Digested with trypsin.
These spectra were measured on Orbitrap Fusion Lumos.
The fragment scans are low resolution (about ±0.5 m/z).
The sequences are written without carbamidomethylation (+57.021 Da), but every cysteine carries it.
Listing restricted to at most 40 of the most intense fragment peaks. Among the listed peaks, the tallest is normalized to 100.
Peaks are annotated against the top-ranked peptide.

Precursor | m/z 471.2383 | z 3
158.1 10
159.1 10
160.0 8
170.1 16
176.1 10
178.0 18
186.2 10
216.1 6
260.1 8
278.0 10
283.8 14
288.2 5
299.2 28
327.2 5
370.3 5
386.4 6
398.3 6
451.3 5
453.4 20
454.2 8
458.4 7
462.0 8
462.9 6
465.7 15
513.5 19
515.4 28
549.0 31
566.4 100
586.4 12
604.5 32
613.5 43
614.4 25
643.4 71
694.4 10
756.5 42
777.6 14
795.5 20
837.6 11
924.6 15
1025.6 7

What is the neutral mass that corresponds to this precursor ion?
Neutral mass: 1410.693 Da; formula: (m/z − 1.00728) × 3.

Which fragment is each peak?
- 158.1: y1-NH3
- 159.1: imm(W)
- 283.8: y4 2+
- 288.2: a2
- 398.3: y6 2+
- 451.3: y3-H2O
- 513.5: y8 2+
- 549.0: y9 2+
- 566.4: y4
- 604.5: y10-H2O 2+
- 613.5: y10 2+
- 694.4: y5
- 795.5: y6
- 924.6: y7
- 1025.6: y8

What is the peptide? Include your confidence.
WEATETKPFFR [very high]

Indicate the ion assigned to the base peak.
What appears at m/z 566.4 is y4, namely the last 4 residues (PFFR), charge 1+.